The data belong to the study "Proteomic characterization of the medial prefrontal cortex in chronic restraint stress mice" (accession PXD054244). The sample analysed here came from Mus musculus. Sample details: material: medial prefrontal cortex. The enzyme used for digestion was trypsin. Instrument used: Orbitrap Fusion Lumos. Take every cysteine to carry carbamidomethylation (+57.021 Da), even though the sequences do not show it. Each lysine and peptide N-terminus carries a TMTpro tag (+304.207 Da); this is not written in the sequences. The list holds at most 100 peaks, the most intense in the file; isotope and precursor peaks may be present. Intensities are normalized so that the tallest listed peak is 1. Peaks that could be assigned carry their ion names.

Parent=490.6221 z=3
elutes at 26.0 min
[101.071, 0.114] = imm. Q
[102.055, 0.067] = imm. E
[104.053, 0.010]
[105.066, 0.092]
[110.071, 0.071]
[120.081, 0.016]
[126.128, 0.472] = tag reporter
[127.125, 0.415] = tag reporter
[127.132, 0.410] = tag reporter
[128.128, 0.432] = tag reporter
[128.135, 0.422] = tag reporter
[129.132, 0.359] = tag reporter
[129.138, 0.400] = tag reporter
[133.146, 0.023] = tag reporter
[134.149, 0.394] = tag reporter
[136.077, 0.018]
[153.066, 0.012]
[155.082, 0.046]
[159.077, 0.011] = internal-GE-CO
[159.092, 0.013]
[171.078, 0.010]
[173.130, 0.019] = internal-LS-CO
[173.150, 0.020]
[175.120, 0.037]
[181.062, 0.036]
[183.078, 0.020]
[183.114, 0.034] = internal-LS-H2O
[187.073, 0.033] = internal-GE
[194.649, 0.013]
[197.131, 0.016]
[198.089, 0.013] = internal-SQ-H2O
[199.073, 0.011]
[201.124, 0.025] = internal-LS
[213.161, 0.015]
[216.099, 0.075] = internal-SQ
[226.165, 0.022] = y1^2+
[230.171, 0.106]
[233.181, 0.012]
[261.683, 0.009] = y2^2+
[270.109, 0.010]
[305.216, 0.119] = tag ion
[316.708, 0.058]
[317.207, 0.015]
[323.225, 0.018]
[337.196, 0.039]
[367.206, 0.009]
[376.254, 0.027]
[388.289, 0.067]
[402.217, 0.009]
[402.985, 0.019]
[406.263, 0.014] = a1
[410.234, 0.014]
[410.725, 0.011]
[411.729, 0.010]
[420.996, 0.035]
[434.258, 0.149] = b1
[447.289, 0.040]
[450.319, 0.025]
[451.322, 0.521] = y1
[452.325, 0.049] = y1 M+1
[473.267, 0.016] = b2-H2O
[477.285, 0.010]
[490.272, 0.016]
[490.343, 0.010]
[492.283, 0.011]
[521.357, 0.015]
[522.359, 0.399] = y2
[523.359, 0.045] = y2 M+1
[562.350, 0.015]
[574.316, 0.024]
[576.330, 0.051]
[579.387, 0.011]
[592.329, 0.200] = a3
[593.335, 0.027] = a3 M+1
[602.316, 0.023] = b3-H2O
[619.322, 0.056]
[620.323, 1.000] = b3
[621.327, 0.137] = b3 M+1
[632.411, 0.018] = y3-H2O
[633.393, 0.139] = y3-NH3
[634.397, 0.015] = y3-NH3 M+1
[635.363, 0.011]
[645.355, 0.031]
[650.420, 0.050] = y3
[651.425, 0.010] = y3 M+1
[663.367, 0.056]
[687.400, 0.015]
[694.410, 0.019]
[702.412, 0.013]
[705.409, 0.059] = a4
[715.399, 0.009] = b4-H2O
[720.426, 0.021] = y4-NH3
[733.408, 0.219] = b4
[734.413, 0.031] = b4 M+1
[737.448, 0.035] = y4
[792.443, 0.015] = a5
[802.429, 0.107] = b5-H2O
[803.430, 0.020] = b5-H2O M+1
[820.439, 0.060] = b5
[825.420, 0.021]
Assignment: EGELSQAK
Match confidence: 99%
Bond coverage: 6 of 7